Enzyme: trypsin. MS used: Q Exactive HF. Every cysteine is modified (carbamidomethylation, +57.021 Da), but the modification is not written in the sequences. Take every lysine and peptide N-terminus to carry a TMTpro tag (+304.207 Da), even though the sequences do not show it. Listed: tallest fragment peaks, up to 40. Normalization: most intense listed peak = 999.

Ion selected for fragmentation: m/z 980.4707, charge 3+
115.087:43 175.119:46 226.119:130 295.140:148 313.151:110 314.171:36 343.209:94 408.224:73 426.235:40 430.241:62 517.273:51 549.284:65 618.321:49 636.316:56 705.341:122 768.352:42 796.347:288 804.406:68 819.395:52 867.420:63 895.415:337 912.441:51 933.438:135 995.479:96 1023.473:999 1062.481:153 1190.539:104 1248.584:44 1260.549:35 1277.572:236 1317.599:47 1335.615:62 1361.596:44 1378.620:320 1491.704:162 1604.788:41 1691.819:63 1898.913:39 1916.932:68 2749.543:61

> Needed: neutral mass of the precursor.
2938.390 Da, the result of (m/z minus 1.00728) times 3.

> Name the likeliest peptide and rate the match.
EDSCVQPQSLLTSQENNSTSSPAR (confidence 99%)

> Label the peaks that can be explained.
175.119 (y_1 +R) | 343.209 (y_3 +PA) | 430.241 (y_4 +S) | 517.273 (y_5 +S) | 618.321 (y_6 +T) | 819.395 (y_8 +NS) | 933.438 (y_9 +N) | 1062.481 (y_10 +E) | 1190.539 (y_11 +Q) | 1277.572 (y_12 +S) | 1378.620 (y_13 +T) | 1491.704 (y_14 +L) | 1604.788 (y_15 +L) | 1691.819 (y_16 +S) | 1916.932 (y_18 +PQ) | 549.284 (b_2 +ED) | 636.316 (b_3 +S) | 796.347 (b_4 +C) | 895.415 (b_5 +V) | 1023.473 (b_6 +Q) | 1248.584 (b_8 +PQ) | 1335.615 (b_9 +S) | 1260.549 (y_12-NH3) | 1361.596 (y_13-NH3) | 1898.913 (y_18-H2O) | 1317.599 (b_9-H2O) | 768.352 (a_4) | 867.420 (a_5) | 995.479 (a_6) | 226.119 (internal-QP) | 295.140 (internal-PQS-H2O) | 313.151 (internal-PQS) | 426.235 (internal-PQSL)

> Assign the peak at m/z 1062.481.
m/z 1062.481 is assigned as y_10, that is, the last 10 residues (ENNSTSSPAR), charge 1+.

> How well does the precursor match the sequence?
The calculated m/z equals 980.4706; accordingly, the error equals +0.1 ppm.

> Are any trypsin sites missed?
There are none.